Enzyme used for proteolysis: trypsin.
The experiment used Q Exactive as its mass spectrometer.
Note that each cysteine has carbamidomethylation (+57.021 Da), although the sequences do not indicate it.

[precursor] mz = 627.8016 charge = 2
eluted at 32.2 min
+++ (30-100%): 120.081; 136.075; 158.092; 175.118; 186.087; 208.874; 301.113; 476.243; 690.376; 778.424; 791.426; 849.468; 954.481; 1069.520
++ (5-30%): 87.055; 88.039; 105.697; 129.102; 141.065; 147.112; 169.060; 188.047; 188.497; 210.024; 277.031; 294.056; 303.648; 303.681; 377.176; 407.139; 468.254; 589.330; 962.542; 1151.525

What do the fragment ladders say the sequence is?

The precursor is at m/z 627.8016, its charge is 2+, and its neutral mass is 1253.589 Da.

We read the y series from the C-terminus, starting from water plus a proton (19.018):
y1 175.118: +156.100 = R
y3 377.176: +202.058 = possibly A + M, or D + S (order not shown)
y4 476.243: +99.067 = V
y5 589.330: +113.087 = L/I
y6 690.376: +101.046 = T
y7 791.426: +101.050 = T
y8 954.481: +163.055 = Y
y9 1069.520: +115.039 = D
Last y ion to MH+: 185.08 = possibly A + N, or G + Q (order not shown)

The b-ion series, read from the N-terminus, with a start of 1.007 (one proton):
b2 186.087: +185.080 = possibly A + N, or G + Q (order not shown)
b3 301.113: +115.026 = D

What the steps support is [gap 185.080]DYTTLV[gap 202.058]R; they leave the rest open. Each L may be isoleucine.

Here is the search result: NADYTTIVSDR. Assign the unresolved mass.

185.080 Da is NA, whose residues add up to 185.080.
202.058 Da is SD, whose residues add up to 202.059.
Calculated mass 1253.589 Da; observed 1253.589 Da.

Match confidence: 0.99
Fragment ions: [(186.087, "b2"), (791.426, "y7"), (158.092, "a2"), (1069.520, "y9"), (690.376, "y6"), (175.118, "y1"), (136.075, "imm(Y)"), (476.243, "y4"), (301.113, "b3"), (954.481, "y8"), (88.039, "imm(D)"), (589.330, "y5"), (87.055, "a1"), (169.060, "b2-NH3"), (377.176, "y3")]